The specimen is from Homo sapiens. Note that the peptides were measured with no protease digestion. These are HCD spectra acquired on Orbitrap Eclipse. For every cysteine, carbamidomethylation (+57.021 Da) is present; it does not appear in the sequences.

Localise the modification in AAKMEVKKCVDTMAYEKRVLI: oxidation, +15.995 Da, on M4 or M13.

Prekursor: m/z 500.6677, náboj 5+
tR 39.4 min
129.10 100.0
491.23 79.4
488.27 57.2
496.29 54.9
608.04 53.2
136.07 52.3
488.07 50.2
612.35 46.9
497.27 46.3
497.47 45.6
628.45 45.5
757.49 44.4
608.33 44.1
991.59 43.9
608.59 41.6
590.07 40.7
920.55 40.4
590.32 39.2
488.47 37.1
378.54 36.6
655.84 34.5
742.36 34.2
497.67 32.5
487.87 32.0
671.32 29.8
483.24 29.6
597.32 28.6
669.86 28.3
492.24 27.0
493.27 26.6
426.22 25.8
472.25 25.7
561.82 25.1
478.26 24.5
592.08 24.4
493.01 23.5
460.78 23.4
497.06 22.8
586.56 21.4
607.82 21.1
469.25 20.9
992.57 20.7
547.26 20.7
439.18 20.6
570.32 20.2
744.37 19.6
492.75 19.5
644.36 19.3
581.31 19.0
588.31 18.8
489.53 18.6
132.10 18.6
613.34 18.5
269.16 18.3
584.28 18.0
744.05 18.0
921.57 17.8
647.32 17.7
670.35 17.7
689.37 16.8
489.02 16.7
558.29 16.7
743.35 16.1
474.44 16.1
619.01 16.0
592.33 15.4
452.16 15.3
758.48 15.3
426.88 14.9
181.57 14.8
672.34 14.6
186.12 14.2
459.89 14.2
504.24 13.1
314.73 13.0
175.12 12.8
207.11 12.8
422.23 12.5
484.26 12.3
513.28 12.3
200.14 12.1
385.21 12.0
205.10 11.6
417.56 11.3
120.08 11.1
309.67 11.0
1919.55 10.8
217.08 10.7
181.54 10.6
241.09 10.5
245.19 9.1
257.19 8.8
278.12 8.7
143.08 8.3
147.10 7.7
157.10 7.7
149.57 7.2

The modified site is M4, giving AAKM(+15.99)EVKKCVDTMAYEKRVLI. Supporting ion data: b11+++ at 426.22, y10++ at 612.35 and y11++ at 669.86. Fit: M4, not M13.

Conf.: 99%
Fragment annotation:
- y1+ +I, 132.10
- y2+ +L, 245.19
- y5+ +KRV, 628.45
- y5++, 314.73
- y6+ +E, 757.49
- y7+ +Y, 920.55
- y7++, 460.78
- y8+ +A, 991.59
- y9++ +M, 561.82
- y10++ +T, 612.35
- y11++ +D, 669.86
- b2+ +AA, 143.08
- b5+ +KM(+15.99)E, 547.26
- b10++, 581.31
- b11+++ +D, 426.22
- b12+++ +T, 459.89
- precursor-CH4SO^5, 487.87
- precursor-H2O^5, 497.06
- precursor-NH3^5, 497.27
- immonium Y, 136.07
- precursor-CH4SO^5 iso1, 488.07
- precursor-CH4SO^5 iso2, 488.27
- precursor-CH4SO^5 iso3, 488.47
- precursor-NH3^5 iso1, 497.47
- precursor-NH3^5 iso2, 497.67